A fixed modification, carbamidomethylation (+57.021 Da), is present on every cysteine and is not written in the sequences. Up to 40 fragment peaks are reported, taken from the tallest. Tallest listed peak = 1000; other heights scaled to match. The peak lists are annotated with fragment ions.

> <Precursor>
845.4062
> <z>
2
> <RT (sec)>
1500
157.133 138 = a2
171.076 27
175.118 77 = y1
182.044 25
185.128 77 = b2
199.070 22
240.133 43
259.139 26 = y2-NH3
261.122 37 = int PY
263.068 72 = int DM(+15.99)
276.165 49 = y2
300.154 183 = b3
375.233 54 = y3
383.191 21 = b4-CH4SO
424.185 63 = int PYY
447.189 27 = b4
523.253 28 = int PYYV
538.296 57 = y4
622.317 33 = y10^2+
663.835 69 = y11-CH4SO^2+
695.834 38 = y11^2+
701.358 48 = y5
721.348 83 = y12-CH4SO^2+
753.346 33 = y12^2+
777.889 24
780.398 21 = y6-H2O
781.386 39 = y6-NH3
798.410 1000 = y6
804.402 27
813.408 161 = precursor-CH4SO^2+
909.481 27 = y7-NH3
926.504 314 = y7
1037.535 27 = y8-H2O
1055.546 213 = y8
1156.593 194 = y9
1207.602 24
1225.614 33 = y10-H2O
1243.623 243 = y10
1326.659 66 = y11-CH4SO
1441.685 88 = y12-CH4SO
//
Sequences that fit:
- ALDM(+15.99)STEKPYYVTR | confident, 99%
Modifications: oxidation on M4
Chemical formula: C74H116N18O25S
Mass error: -6.0 ppm
Intensity explained: 95%
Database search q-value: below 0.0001
Protein: DUF2911 domain-containing protein (Fjoh_2778, A5FG64)
Residues: 220-233
Precursor neutral mass: 1688.798 Da
Residues the ladder does not order: A1-L2

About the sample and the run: Organism of origin: Flavobacterium johnsoniae UW101. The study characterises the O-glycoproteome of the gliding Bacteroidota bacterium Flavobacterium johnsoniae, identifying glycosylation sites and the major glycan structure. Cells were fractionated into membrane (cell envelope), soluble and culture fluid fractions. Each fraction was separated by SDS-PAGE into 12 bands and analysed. Recorded for this sample: strain: UW101; material: soluble fraction; extract: SDS-PAGE gel bands, trypsin digest. The digestion used trypsin. The spectra were recorded on Orbitrap Fusion Lumos.